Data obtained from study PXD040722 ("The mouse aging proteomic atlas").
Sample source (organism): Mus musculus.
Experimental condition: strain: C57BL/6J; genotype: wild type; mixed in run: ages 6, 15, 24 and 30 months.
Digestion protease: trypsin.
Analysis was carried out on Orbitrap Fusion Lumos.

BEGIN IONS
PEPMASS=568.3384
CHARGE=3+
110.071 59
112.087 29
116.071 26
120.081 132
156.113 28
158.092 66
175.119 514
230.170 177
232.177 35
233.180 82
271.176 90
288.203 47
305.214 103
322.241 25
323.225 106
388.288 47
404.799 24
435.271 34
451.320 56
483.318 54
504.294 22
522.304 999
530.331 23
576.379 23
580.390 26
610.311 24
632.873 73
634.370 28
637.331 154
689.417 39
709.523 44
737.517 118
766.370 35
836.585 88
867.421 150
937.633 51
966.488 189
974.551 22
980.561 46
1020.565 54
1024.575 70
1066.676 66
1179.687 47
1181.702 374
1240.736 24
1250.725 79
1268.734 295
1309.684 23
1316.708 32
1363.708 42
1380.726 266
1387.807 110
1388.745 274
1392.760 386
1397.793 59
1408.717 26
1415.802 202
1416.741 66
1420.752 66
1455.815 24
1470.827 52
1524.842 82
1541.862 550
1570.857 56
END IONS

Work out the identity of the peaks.
immonium R-NH3: 112.087
immonium F: 120.081
y1-NH3: 158.092
y1: 175.119
y2-NH3: 271.176
y2: 288.203
tag ion: 305.214
y3: 435.271
y4-H2O: 504.294
y4: 522.304
y5: 637.331
a1: 709.523
b1: 737.517
y6: 766.370
b2: 836.585
y7: 867.421
b3: 937.633
y8: 966.488
b4: 1066.676
b5: 1181.702
a6: 1240.736
b6-H2O: 1250.725
b6: 1268.734
a7: 1387.807
b7-H2O: 1397.793
b7: 1415.802

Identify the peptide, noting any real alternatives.
(+304.21)-K(+304.21)VTEDSFIR
Certainty: 99%

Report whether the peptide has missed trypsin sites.
The number of missed sites is 1: after K1.

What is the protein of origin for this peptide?
2',5'-phosphodiesterase 12 (Pde12, Q3TIU4), residues 287 to 295.